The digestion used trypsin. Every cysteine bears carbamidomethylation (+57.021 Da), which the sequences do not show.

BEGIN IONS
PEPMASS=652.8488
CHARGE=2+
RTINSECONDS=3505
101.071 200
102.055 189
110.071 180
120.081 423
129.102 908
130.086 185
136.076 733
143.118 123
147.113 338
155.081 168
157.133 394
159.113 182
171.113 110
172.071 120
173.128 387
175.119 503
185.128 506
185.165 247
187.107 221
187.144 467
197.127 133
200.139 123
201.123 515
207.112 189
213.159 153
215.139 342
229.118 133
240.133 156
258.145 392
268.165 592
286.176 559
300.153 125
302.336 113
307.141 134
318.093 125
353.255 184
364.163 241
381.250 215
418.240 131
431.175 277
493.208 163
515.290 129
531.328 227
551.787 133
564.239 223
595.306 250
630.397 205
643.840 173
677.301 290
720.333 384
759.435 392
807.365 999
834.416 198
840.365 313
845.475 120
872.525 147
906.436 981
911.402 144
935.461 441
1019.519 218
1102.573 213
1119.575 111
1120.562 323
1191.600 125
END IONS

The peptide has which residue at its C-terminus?
Lysine [K].

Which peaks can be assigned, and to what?
147.11 y(1), 307.14 y(2), 364.16 y(3), 493.21 y(4), 564.24 y(5), 720.33 y(7), 807.37 y(8), 906.44 y(9), 1019.52 y(10), 1120.56 y(11), 1191.60 y(12), 185.13 b(2), 286.18 b(3), 129.10 y(1)-18, 130.09 y(1)-17, 551.79 y(11)-18^2+, 268.17 b(3)-18, 381.25 b(4)-18, 157.13 a(2), 643.84 p-18^2+, 300.15 internal-VAE, 102.06 immonium E

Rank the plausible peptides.
1. IATIVSGVAEGCK - very high

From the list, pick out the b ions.
b2 and b3.

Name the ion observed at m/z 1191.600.
m/z 1191.600 is labelled y(12), which refers to the last 12 residues (ATIVSGVAEGCK), charge 1+.

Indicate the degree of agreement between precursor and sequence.
The error is +1.9 ppm, given a calculated m/z of 652.8476.

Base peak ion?
The annotation at m/z 807.365 is y(8), which stands for the last 8 residues (SGVAEGCK), charge 1+.